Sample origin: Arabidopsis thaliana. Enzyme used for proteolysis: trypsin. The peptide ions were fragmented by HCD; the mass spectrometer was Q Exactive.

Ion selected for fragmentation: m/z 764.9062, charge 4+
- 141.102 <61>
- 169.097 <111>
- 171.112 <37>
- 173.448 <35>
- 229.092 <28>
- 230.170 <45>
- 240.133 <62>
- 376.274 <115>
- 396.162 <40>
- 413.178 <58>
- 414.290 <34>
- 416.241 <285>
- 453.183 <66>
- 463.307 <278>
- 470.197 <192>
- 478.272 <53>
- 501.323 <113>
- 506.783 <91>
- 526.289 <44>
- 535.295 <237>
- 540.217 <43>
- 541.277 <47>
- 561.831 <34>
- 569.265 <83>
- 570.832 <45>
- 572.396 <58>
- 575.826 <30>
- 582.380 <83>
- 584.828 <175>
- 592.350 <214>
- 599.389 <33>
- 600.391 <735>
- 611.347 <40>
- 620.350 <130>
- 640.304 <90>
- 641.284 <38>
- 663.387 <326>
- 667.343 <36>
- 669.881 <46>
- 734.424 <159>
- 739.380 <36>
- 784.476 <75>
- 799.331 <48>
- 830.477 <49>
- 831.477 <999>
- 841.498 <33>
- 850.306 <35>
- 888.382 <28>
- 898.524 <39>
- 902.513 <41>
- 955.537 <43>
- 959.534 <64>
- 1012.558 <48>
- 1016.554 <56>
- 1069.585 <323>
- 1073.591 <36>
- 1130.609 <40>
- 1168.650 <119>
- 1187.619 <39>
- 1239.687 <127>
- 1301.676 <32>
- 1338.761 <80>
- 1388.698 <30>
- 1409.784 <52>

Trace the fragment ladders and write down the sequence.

The uncharged mass of the precursor at m/z 764.9062 (4+) is 3055.596 Da.

In the y series, reading runs from the C-terminus and begins at water plus a proton (19.018):
y1 376.274: +357.256 = K(+229.16)
y2 463.307: +87.033 = S
y3 592.350: +129.043 = E
y4 663.387: +71.037 = A
y5 734.424: +71.037 = A
y6 831.477: +97.053 = P
y7 902.513: +71.036 = A
y8 959.534: +57.021 = G
y9 1016.554: +57.020 = G
y 1187.619: +171.065 = perhaps G + N (order unknown)
y 1388.698: +201.079 = perhaps N + S (order unknown)
The gap from the last y ion to the whole peptide (MH+) is 1667.90, which corresponds to residues left unassigned

b series, N-terminal residue first, counted from a proton (1.007):
b2 414.290: +413.283 = perhaps A + L/I, after taking off the terminal +229.16 (order unknown)
b3 501.323: +87.033 = S
b4 600.391: +99.068 = V
b6 784.476: +184.085 = perhaps P + S (order unknown)
b7 841.498: +57.022 = G
b8 898.524: +57.026 = G
b9 955.537: +57.013 = G
b10 1012.558: +57.021 = G
b11 1069.585: +57.027 = G
b12 1168.650: +99.065 = V
b13 1239.687: +71.037 = A
b14 1338.761: +99.074 = V
b15 1409.784: +71.023 = A

Joining the ladders at b 1409.784 and y 1388.698: 259.13 = residues left unassigned

What the steps support is <413.283>SV<184.085>GGGGGVAVA<259.13><201.079><171.065>GGAPAAESK(tmt); they leave the rest open.

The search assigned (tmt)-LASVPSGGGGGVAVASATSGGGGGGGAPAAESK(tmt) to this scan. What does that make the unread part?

Gap 413.283 -> (tmt)-LA (413.284)
Gap 184.085 -> PS (184.085)
Gap 259.13 -> SAT (259.117)
Gap 201.079 -> SGG (201.075)
Gap 171.065 -> GGG (171.064)
The peptide's calculated mass is 3055.594 Da.

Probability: 0.99
What each peak is: int(AP-CO) 141.102, int(AP) 169.097, int(VA) 171.112, int(GGGG) 229.092, cleaved tag 230.170, int(APA) 240.133, y1 376.274, int(PSGGGG) 413.178, b2 414.290, y6++ 416.241, y2 463.307, b3 501.323, a4 572.396, b4-H2O 582.380, y3 592.350, b4 600.391, y4 663.387, y5 734.424, b6 784.476, y6 831.477, b7 841.498, b8 898.524, y7 902.513, b9 955.537, y8 959.534, b10 1012.558, y9 1016.554, b11 1069.585, b12 1168.650, y12 1187.619, b13 1239.687, b14 1338.761, y15 1388.698, b15 1409.784